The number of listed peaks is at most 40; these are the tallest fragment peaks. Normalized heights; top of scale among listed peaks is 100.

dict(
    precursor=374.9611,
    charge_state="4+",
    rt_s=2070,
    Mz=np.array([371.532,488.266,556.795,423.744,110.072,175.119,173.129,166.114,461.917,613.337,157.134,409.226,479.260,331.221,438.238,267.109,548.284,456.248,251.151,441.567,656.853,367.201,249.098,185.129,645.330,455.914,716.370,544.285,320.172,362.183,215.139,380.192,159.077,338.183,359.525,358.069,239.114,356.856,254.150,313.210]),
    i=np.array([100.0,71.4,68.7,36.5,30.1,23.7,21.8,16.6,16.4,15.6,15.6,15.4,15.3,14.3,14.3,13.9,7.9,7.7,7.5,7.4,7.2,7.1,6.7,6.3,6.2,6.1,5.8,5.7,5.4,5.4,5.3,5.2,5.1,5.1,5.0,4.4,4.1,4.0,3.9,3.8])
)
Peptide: IASLHELATTERR
Confidence in the match: confident, 99%
PTMs: none; Explained intensity: 90%; Bonds covered: 9 of 12; Protein match: Alsin (ALS2, Q96Q42); Organism: Homo sapiens; Order not fixed by the main ion series: A8-E11
Peak identities: Imm-H = 110.072; a2 = 157.134; internal AS = 159.077; y2++ = 166.114; y1 = 175.119; b2 = 185.129; internal HE-CO = 239.114; internal HE-H2O = 249.098; internal LH = 251.151; b3-H2O = 254.150; internal HE = 267.109; y2-H2O = 313.210; internal SLH-H2O = 320.172; y2 = 331.221; internal SLH = 338.183; internal LHE-H2O = 362.183; y6++ = 367.201; y9+++ = 371.532; internal LHE = 380.192; y10+++ = 409.226; y7++ = 423.744; y11+++ = 438.238; y12+++ = 461.917; y8-H2O++ = 479.260; y8++ = 488.266; y4-NH3 = 544.285; y9-NH3++ = 548.284; y9++ = 556.795; y10++ = 613.337; y5-NH3 = 645.330; y11++ = 656.853; y6-NH3 = 716.370

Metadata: Taxon: Homo sapiens. Acquired with HCD fragmentation.